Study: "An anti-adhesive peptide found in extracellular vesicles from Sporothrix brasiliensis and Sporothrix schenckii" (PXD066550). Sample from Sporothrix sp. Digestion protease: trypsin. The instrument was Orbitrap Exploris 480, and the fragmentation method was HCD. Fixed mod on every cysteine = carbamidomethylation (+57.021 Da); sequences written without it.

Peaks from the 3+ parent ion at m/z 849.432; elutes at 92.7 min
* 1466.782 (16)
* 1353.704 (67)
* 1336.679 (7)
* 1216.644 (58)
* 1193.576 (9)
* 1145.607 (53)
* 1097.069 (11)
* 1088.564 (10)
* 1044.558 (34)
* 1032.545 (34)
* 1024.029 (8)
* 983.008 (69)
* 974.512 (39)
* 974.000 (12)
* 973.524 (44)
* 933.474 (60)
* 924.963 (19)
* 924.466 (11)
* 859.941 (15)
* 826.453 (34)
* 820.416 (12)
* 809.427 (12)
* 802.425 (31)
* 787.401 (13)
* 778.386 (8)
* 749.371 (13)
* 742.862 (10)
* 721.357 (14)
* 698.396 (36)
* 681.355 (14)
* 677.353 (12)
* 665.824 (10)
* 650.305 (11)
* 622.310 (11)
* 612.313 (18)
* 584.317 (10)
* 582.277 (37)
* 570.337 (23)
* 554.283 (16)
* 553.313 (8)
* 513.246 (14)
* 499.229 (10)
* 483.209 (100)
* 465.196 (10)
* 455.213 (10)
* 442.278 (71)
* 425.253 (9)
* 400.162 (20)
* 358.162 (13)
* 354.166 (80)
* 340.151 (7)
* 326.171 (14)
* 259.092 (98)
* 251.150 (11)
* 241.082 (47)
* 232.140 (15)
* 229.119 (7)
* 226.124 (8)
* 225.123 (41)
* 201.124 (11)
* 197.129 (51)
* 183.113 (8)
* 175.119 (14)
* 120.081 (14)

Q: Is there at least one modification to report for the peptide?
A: Yes. Modification list: cyclisation to pyroglutamate on the N-terminus.

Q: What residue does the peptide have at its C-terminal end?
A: Arginine (R).

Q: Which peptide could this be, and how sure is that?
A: [Gln->pyro-Glu]-QLEEVVFDHLHATAFQQQPLGR
Confidence: 99%

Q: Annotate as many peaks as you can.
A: Imm-F 120.081, y1 175.119, a2 197.129, internal EV-CO 201.124, b2 225.123, internal EV 229.119, y2 232.140, internal EE-H2O 241.082, internal HL 251.150, internal EE 259.092, a3 326.171, internal EEV-H2O 340.151, b3 354.166, internal EEV 358.162, internal FDH 400.162, y4-NH3 425.253, y4 442.278, a4 455.213, b4-H2O 465.196, b4 483.209, internal VFDH 499.229, internal FDHL 513.246, y5-NH3 553.313, a5 554.283, y5 570.337, b5 582.277, b11++ 665.824, y12++ 677.353, y6 698.396, b13-H2O++ 742.862, b14-H2O++ 778.386, y14++ 802.425, y7-NH3 809.427, y7 826.453, y15++ 859.941, y16-H2O++ 924.466, y16-H2O++ isotope 924.963, y16++ 933.474, y8 973.524, y17-H2O++ 974.000, y17++ 983.008, y18-NH3++ 1024.029, y18++ 1032.545, y9 1044.558, y19++ 1097.069, y10 1145.607, b10 1193.576, y11 1216.644, y12-NH3 1336.679, y12 1353.704, y13 1466.782

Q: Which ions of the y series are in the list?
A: y1, y2, y4, y5, y6, y7, y8, y9, y10, y11, y12, y13, y14, y15, y16, y17, y18 and y19.

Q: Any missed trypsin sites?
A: The peptide contains none.

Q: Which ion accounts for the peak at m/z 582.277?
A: The ion at m/z 582.277 is b5, corresponding to the first 5 residues (QLEEV), charge 1+.

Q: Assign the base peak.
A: Ion b4 is the peak at m/z 483.209: the first 4 residues (QLEE), charge 1+.